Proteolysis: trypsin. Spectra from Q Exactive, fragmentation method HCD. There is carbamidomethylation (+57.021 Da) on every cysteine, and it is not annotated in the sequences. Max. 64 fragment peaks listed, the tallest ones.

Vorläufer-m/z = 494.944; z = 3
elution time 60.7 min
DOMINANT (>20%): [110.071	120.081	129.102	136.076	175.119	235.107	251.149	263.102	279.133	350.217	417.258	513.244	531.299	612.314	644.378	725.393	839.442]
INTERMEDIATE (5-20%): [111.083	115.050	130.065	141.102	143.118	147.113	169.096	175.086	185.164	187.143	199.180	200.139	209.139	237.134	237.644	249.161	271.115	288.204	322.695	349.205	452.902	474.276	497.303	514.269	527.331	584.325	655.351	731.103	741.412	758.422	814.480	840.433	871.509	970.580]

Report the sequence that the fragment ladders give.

The precursor sits at m/z 494.944 with charge 3+, so the neutral mass is 1481.810 Da.

Series: y; read from: C-terminus; start: water plus a proton (19.018):
y1 175.119: +156.101 = R
y ion 417.258: +242.139 = a gap (could be E + L/I, or K + N, in either order)
y ion 531.299: +114.041 = N
y ion 644.378: +113.079 = L/I
y ion 758.422: +114.044 = N
y ion 871.509: +113.087 = L/I
y ion 970.580: +99.071 = V
MH+ exceeds the last y ion by 512.24, corresponding to a gap, left open

b series (read from the N-terminus; start 1.007, a proton):
b2 263.102: +262.095 = a gap (could be D + F, or M + M, in either order)
b4 513.244: +250.142 = a gap (could be H + L/I, in either order)
b5 612.314: +99.070 = V
b6 725.393: +113.079 = L/I
b7 839.442: +114.049 = N

Together the steps give [gap 262.095][gap 250.142]VLNLN[gap 242.139]R, with each open stretch written as its mass. Leu and Ile weigh the same, so both are written L.

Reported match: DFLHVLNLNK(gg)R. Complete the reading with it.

The gap of 262.095 is DF, calculated 262.095.
The gap of 250.142 is LH, calculated 250.143.
The gap of 242.139 is K(gg), calculated 242.138.
The peptide's calculated mass is 1481.810 Da.

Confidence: 99%
Peaks accounted for: 235.107 -> a2 | 110.071 -> imm H | 120.081 -> imm F | 531.299 -> y3 | 513.244 -> b4 | 612.314 -> b5 | 175.119 -> y1 | 251.149 -> internal LH | 417.258 -> y2 | 839.442 -> b7 | 263.102 -> b2 | 644.378 -> y4 | 350.217 -> internal LHV | 725.393 -> b6 | 758.422 -> y5 | 871.509 -> y6 | 970.580 -> y7 | 514.269 -> y3-NH3 | 237.134 -> internal HV | 322.695 -> y4^2 | 209.139 -> internal HV-CO